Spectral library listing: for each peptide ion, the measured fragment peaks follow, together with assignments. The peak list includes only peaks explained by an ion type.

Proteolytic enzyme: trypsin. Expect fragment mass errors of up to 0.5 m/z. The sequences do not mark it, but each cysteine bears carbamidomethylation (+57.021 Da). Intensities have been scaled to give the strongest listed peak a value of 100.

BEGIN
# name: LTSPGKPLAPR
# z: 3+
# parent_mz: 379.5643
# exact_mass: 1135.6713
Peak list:
[399.26]=4 b4
[455.92]=100 y4 or b5
[512.49]=12 y10(2+)
END
Estimated confidence: 95%

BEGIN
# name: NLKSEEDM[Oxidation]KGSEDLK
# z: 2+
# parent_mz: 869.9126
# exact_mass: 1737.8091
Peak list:
[260.29]=43 y2
[425.39]=10 b4-18
[572.50]=14 b5
[648.50]=39 y6
[756.58]=100 y13(2+)
[816.54]=56 b7
[861.05]=34 prec-18(2+)
[923.56]=78 y8
[924.61]=22 y8 iso1
[1091.66]=22 b9
[1092.66]=17 b9 iso1
[1148.64]=6 b10
[1347.74]=6 b12-17
[1364.83]=16 b12
[1461.89]=11 b13-18
[1479.96]=59 b13
[1481.01]=67 b13 iso1
[1511.86]=16 y13
END
Estimated confidence: 99%

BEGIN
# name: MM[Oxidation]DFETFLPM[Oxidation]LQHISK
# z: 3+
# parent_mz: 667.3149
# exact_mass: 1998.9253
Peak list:
[216.17]=3 y2-18
[234.29]=3 y2
[279.24]=9 b2
[324.08]=4 y8(3+)
[347.32]=5 y3
[376.15]=3 b3-18
[394.26]=7 b3
[484.26]=9 y4
[485.30]=100 y8(2+)
[541.76]=18 y9(2+)
[623.85]=34 y15(3+)
[629.65]=59 b10-18(2+)
[730.45]=23 y12(2+)
[804.20]=30 y13(2+)
[861.43]=89 y14(2+)
[918.27]=20 b7
[919.46]=13 b7 iso1
[935.22]=77 y15(2+)
[969.48]=64 y8
[1031.51]=15 b8
[1032.55]=7 b8 iso1
[1082.75]=4 y9
[1083.82]=2 y9 iso1
END
Estimated confidence: 85%
Other possibilities: M[Oxidation]MDFETFLPM[Oxidation]LQHISK | 15%

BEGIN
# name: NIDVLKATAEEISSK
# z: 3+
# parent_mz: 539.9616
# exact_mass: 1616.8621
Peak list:
[200.11]=7 a2
[228.13]=7 b2
[442.30]=4 b4
[528.46]=8 b10(2+)
[588.99]=5 y11(2+)
[638.50]=4 y12(2+)
[696.22]=100 y13(2+)
END
Estimated confidence: 99%

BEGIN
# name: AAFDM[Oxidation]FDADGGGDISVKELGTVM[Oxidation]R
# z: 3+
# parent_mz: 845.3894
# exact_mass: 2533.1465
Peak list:
[475.39]=4 y8(2+)
[534.24]=2 b5-18
[552.18]=4 b5
[579.27]=11 y5
[710.95]=10 y13(2+) or y20(3+)
[749.25]=13 y21(3+)
[768.27]=52 y15(2+)
[786.26]=15 a7
[798.28]=100 y22(3+)
[821.66]=27 y7 or y23(3+)
[825.65]=38 y16(2+)
[860.85]=13 y17(2+)
[918.80]=66 y18(2+)
[992.37]=82 y19(2+)
[1056.66]=17 y20-18(2+)
[1123.48]=68 y21(2+)
[1286.47]=2 b13
[1287.58]=2 b13 iso1
END
Estimated confidence: 99%